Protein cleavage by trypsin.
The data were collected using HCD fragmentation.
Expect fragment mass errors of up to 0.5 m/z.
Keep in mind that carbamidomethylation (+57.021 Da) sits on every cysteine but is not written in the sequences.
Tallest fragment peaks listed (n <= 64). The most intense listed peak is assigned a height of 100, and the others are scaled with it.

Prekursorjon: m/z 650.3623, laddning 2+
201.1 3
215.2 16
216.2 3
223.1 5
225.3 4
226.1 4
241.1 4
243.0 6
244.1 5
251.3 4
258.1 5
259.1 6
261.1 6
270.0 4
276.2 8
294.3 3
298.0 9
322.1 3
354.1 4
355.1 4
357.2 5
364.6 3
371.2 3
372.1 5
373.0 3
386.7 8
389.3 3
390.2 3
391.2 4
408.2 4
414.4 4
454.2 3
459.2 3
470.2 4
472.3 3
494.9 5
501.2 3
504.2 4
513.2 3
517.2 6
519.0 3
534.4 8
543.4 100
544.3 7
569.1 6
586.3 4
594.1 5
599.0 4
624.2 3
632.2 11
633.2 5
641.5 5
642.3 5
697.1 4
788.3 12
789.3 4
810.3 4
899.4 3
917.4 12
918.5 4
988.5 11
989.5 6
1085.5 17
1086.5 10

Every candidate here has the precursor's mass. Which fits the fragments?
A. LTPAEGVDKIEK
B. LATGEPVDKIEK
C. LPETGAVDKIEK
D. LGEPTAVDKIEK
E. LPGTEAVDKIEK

A
The b and y ions that match come to 15 for A, 9 for B, 7 for C, 8 for D and 7 for E.

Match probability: 99%
Fragment annotation:
ion	m/z
b2	215.2
y2-H2O	258.1
y2-NH3	259.1
y2	276.2
a4	355.1
y3-H2O	371.2
y3-NH3	372.1
y3	389.3
y8^2	459.2
y4	517.2
y10-H2O^2	534.4
y10^2	543.4
y5	632.2
y5 13C	633.2
y7	788.3
y7 13C	789.3
y8-H2O	899.4
y8	917.4
y8 13C	918.5
y9	988.5
y9 13C	989.5
y10	1085.5
y10 13C	1086.5